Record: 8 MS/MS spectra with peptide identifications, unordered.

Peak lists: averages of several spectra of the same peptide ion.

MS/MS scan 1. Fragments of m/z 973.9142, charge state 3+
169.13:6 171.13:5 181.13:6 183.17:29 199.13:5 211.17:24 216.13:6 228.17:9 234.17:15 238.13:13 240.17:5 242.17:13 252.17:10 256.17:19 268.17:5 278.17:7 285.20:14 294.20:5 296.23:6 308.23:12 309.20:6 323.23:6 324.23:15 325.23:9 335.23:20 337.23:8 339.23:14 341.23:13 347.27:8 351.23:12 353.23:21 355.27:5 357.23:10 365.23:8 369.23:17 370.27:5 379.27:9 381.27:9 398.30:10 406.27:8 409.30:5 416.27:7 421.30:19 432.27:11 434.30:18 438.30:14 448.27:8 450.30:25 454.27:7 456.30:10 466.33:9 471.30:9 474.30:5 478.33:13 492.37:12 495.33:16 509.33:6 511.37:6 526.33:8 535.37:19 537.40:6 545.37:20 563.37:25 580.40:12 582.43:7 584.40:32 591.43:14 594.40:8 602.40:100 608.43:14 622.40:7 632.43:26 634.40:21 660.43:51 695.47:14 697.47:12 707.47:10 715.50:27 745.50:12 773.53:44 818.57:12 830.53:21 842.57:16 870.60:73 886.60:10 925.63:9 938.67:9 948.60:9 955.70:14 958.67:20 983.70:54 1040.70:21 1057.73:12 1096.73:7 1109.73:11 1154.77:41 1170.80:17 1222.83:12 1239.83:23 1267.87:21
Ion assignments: 234.17 y2, 434.30 y4, 602.40 y6, 715.50 y7, 830.53 y8, 958.67 y9, 211.17 b2, 308.23 b3, 365.23 b4, 563.37 b6, 660.43 b7, 773.53 b8, 870.60 b9, 983.70 b10, 1096.73 b11, 1267.87 b13, 216.13 y2-H2O, 697.47 y7-H2O, 545.37 b6-H2O, 183.17 a2, 535.37 a6, 632.43 a7, 745.50 a8, 842.57 a9, 955.70 a10, 1239.83 a13
Possible identities:
1. LPPGPTPLPIIGNLLQLNLKDIPASLSK - near certain

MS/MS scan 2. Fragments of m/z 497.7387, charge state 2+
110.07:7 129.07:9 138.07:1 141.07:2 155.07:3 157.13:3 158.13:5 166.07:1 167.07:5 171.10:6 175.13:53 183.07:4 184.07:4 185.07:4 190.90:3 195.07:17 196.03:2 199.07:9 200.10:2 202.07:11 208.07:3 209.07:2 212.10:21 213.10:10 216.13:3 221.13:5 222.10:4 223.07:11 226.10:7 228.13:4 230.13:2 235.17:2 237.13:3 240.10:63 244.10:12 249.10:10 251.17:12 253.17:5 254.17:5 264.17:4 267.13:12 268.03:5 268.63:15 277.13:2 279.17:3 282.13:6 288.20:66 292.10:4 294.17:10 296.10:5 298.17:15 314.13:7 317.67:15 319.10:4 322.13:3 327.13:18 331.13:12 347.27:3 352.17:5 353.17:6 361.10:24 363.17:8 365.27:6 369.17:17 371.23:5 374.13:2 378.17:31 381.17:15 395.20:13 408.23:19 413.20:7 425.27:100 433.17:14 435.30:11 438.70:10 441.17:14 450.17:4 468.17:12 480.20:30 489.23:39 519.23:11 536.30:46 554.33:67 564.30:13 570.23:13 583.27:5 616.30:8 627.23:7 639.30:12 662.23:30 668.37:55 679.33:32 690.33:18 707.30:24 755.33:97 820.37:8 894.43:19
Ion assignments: 175.13 y1, 288.20 y2, 425.27 y3, 554.33 y4, 668.37 y5, 755.33 y6, 378.17 y6++, 240.10 b2, 327.13 b3, 441.17 b4, 570.23 b5, 707.30 b6, 820.37 b7, 157.13 y1-H2O, 158.13 y1-NH3, 408.23 y3-NH3, 223.07 b2-NH3, 690.33 b6-NH3, 212.10 a2, 413.20 a4, 110.07 immonium H
Possible identities:
1. Q[-17.0265]QSNEHLR - near certain

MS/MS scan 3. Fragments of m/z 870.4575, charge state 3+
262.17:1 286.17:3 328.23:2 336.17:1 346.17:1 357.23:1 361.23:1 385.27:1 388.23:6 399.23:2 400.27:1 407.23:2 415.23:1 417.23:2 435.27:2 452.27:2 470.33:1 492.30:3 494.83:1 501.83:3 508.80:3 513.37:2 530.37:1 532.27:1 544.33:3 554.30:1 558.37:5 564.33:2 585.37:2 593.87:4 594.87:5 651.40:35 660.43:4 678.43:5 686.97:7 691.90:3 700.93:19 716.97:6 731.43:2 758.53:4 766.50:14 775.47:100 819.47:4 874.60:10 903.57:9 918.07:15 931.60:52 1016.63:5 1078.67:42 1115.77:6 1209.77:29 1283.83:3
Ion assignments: 492.30 y4, 678.43 y6, 775.47 y7, 388.23 y7++, 874.60 y8, 931.60 y9, 1078.67 y10, 1209.77 y11, 513.37 b4, 903.57 b7, 1016.63 b8, 508.80 b8++, 1115.77 b9, 558.37 b9++, 593.87 b10++, 651.40 b11++, 700.93 b12++, 766.50 b13++, 918.07 b16++, 758.53 y7-NH3, 1283.83 b11-H2O
Possible identities:
1. RKDLFQDLVADVMFGVPSVMVSR - near certain

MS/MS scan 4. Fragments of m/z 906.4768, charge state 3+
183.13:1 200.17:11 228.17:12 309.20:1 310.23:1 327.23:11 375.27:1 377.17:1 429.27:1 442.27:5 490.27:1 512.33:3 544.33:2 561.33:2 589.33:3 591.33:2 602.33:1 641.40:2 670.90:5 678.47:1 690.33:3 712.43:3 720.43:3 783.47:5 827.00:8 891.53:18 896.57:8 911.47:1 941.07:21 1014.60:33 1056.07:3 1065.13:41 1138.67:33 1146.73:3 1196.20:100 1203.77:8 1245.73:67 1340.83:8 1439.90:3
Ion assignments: 375.27 y3, 512.33 y4, 641.40 y5, 712.43 y6, 783.47 y7, 896.57 y8, 1146.73 y10, 1203.77 y11, 1340.83 y12, 670.90 y12++, 1439.90 y13, 720.43 y13++, 827.00 y15++, 891.53 y16++, 941.07 y17++, 1014.60 y18++, 1065.13 y19++, 1138.67 y20++, 1196.20 y21++, 1245.73 y22++, 228.17 b2, 327.23 b3, 442.27 b4, 589.33 b5, 690.33 b6, 1056.07 y19-H2O++, 200.17 a2
Possible identities:
1. NLVDFTFVENVVHGHILAAEHLSR - near certain

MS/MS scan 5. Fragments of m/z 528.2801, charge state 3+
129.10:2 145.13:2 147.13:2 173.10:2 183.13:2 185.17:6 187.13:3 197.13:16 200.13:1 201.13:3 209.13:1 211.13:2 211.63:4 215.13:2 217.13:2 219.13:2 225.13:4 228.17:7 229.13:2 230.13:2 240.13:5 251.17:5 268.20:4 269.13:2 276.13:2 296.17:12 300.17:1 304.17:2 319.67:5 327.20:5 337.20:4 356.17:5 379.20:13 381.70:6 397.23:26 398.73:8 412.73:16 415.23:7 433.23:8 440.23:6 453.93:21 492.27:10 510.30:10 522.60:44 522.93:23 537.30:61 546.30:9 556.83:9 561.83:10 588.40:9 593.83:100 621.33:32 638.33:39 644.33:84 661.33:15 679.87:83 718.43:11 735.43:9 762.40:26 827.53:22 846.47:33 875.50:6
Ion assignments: 147.13 y1, 211.63 y3++, 537.30 y4, 638.33 y5, 319.67 y5++, 433.23 y7++, 593.83 y10++, 644.33 y11++, 679.87 y12++, 453.93 y12+++, 225.13 b2, 296.17 b3, 397.23 b4, 510.30 b5, 718.43 b7, 846.47 b8, 129.10 y1-H2O, 621.33 y5-NH3, 379.20 b4-H2O, 492.27 b5-H2O, 197.13 a2, 268.20 a3, 522.60 p-H2O+++
Possible identities:
1. Q[-17.0265]IATLHAQVTDM[+15.9949]KK - near certain

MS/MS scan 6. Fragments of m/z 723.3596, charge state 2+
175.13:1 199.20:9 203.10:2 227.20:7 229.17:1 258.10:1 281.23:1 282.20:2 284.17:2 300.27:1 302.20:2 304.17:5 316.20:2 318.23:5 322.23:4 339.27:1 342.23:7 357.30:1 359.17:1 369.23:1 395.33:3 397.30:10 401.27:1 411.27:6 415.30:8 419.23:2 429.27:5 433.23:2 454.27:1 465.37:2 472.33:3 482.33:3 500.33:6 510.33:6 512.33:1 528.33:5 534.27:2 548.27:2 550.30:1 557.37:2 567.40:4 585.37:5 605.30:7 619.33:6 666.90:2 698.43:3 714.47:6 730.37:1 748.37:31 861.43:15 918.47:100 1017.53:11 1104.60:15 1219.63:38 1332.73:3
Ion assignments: 175.13 y1, 304.17 y2, 419.23 y3, 548.27 y4, 619.33 y5, 748.37 y6, 861.43 y7, 918.47 y8, 1017.53 y9, 1104.60 y10, 1219.63 y11, 1332.73 y12, 666.90 y12++, 227.20 b2, 342.23 b3, 429.27 b4, 528.33 b5, 585.37 b6, 698.43 b7, 730.37 y6-H2O, 411.27 b4-H2O, 510.33 b5-H2O, 567.40 b6-H2O, 199.20 a2, 500.33 a5, 714.47 p-H2O++
Possible identities:
1. ILDSVGIEAEDER - near certain

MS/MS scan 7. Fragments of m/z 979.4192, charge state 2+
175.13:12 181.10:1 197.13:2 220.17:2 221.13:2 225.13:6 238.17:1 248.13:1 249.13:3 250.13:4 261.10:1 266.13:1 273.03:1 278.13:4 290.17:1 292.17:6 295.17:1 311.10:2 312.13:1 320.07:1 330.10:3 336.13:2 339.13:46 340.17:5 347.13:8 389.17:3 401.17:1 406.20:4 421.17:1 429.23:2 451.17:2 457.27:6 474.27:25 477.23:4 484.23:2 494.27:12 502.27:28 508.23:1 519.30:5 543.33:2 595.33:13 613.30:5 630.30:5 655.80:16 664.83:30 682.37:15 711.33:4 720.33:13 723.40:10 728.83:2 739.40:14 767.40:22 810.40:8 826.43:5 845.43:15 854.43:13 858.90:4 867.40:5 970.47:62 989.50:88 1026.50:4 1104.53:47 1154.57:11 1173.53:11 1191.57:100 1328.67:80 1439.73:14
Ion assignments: 175.13 y1, 290.17 y2, 347.13 y3, 494.27 y4, 595.33 y5, 682.37 y6, 845.43 y7, 989.50 y9, 1104.53 y10, 1191.57 y11, 1328.67 y12, 664.83 y12++, 728.83 y13++, 810.40 y14++, 867.40 y15++, 225.13 b2, 339.13 b3, 502.27 b4, 630.30 b5, 767.40 b6, 854.43 b7, 1026.50 b9, 330.10 y3-NH3, 477.23 y4-NH3, 1173.53 y11-H2O, 655.80 y12-H2O++, 484.23 b4-H2O, 613.30 b5-NH3, 197.13 a2, 474.27 a4, 739.40 a6, 826.43 a7, 970.47 p-H2O++
Possible identities:
1. Q[-17.0265]LNYQHSDGSYSTFGDR - near certain

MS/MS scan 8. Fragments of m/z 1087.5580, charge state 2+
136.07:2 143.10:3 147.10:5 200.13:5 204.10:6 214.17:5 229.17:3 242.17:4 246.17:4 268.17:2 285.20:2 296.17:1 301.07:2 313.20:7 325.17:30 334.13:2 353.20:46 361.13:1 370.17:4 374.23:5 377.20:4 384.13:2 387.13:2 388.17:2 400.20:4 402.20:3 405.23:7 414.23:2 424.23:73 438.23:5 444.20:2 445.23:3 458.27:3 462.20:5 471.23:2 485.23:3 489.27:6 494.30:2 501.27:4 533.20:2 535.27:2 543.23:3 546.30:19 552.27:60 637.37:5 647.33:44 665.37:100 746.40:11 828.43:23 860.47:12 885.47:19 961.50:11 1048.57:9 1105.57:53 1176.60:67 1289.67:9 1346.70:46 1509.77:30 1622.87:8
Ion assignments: 147.10 y1, 246.17 y2, 374.23 y3, 489.27 y4, 546.30 y5, 647.33 y6, 746.40 y7, 860.47 y8, 961.50 y9, 1048.57 y10, 1105.57 y11, 1176.60 y12, 1289.67 y13, 1346.70 y14, 1509.77 y15, 1622.87 y16, 353.20 b4, 424.23 b5, 552.27 b6, 665.37 b7, 828.43 b8, 885.47 b9, 229.17 y2-NH3, 471.23 y4-H2O, 535.27 b6-NH3, 325.17 a4, 637.37 a7, 136.07 immonium Y
Possible identities:
1. Q[-17.0265]AGIAQLYGIAGSTNVTGDQVK - near certain

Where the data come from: The sample comes from Rattus norvegicus. The experiment used CID for fragmentation. The fragment scans are low resolution (about ±0.5 m/z).